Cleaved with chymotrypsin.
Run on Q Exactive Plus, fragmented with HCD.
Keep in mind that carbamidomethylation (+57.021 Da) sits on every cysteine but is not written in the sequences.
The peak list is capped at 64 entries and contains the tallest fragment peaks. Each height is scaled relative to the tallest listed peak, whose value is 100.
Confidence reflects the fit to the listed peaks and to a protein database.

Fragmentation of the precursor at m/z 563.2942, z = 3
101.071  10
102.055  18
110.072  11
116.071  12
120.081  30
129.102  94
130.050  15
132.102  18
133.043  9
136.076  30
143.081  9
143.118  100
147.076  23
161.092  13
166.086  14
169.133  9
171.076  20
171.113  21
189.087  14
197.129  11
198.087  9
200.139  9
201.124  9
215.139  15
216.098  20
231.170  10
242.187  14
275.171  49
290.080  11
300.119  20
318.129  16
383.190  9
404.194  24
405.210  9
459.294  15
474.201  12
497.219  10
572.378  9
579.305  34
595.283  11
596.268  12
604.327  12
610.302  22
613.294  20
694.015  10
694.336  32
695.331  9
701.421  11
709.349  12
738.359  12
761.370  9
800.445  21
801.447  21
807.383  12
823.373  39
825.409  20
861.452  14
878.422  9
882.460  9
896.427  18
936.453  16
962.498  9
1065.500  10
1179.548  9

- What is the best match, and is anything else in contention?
  1. QADLANITCEIAIKQ (prob. 99%)

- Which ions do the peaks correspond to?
  275.171 y2 | 147.076 y1 | 613.294 b6 | 102.055 immonium E | 459.294 y4 | 130.050 y1-NH3 | 861.452 y7 | 709.349 b7-NH3 | 596.268 b6-NH3 | 595.283 b6-H2O | 701.421 y6 | 101.071 a1 | 133.043 immonium C(cam) | 572.378 y5 | 962.498 y8

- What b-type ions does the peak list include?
  b6.

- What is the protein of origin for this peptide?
  Kinesin-like protein KIF21A (KIF21A, Q7Z4S6), residues 644 to 658.